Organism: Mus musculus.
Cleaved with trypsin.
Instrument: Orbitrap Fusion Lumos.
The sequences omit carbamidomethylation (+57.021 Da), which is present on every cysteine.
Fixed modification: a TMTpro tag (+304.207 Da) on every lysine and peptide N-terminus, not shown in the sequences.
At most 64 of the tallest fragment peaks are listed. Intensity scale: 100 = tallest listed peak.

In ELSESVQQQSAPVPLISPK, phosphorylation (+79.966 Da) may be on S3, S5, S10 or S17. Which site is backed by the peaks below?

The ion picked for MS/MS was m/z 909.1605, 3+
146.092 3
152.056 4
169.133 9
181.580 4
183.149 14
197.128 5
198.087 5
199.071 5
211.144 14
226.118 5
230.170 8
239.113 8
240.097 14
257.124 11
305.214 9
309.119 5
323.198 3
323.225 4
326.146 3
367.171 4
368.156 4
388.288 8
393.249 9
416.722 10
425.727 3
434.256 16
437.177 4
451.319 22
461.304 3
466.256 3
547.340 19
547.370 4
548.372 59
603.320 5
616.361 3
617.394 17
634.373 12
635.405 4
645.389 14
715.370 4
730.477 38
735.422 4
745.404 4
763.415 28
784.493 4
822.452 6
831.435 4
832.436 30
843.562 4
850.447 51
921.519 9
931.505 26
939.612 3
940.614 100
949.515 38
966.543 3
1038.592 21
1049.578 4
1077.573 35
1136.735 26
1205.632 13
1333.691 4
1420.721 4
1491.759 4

Looking at y3 at 715.370, y6 at 1038.592 and b11 at 1491.759, the match is with S17, not with S10. S17 accounts for b5 at 850.447, b6 at 949.515 and b7 at 1077.573, which S5 cannot do. Looking at b5 at 850.447, b6 at 949.515 and b7 at 1077.573, the match is with S17, not with S3. The modification is on S17: ELSESVQQQSAPVPLIS[+79.9663]PK.

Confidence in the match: 99%
Explained peaks:
451.319  y1
548.372  y2
715.370  y3
1038.592  y6
434.256  b1
547.340  b2
634.373  b3
763.415  b4
850.447  b5
949.515  b6
1077.573  b7
1205.632  b8
1333.691  b9
1420.721  b10
1491.759  b11
617.394  y3-H3PO4
730.477  y4-H3PO4
843.562  y5-H3PO4
940.614  y6-H3PO4
1136.735  y8-H3PO4
616.361  b3-H2O
745.404  b4-H2O
832.436  b5-H2O
931.505  b6-H2O
735.422  a4
822.452  a5
921.519  a6
1049.578  a7
169.133  PV-CO internal
183.149  PL-CO internal
197.128  PV internal
211.144  PL internal
257.124  QQ internal
305.214  intact tag